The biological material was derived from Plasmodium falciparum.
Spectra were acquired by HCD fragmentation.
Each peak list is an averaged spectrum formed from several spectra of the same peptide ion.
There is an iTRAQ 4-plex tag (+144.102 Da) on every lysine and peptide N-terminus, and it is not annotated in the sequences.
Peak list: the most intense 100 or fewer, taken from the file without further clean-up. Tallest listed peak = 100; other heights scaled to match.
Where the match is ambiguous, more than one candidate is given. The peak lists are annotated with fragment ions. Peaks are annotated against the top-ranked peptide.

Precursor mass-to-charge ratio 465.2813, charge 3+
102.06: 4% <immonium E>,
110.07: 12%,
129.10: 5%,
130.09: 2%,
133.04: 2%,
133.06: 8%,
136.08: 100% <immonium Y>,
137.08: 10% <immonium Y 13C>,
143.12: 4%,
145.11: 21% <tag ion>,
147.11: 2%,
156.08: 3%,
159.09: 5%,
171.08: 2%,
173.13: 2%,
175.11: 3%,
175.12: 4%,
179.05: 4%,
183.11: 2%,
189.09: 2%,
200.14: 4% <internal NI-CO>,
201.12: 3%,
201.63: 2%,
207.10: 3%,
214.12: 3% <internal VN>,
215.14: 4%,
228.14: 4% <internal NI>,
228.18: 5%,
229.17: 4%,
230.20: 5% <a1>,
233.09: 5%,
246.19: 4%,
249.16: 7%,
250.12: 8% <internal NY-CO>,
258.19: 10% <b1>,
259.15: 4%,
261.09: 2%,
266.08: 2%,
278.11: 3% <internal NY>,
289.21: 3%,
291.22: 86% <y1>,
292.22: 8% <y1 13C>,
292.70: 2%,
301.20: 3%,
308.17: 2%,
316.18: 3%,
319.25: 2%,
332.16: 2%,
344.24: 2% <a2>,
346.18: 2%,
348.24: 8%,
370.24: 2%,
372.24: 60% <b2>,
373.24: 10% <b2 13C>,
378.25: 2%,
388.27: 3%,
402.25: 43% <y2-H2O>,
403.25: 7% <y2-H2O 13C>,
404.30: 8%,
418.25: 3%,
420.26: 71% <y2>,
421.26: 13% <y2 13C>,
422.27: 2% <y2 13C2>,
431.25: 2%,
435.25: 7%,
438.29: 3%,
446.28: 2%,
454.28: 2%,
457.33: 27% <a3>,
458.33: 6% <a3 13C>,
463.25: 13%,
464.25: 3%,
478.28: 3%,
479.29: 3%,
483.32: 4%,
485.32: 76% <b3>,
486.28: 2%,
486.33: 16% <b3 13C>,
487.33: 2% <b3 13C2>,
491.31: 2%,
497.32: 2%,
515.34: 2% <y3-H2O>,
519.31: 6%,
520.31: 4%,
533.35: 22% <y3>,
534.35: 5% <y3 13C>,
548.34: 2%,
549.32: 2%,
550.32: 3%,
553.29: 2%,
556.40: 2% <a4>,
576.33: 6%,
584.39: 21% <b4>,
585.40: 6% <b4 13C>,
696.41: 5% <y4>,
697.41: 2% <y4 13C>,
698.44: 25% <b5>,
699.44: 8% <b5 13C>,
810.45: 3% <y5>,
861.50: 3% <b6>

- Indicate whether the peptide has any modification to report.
  None to report.

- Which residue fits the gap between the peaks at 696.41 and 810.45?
  The gap equals 114.04 and corresponds to asparagine (N), which has a residue mass of 114.04.

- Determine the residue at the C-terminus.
  K, that is, lysine.

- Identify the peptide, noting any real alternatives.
  INIVNYIEK (high)

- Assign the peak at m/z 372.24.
  At m/z 372.24 the ion is b2, which denotes the first 2 residues (IN), charge 1+.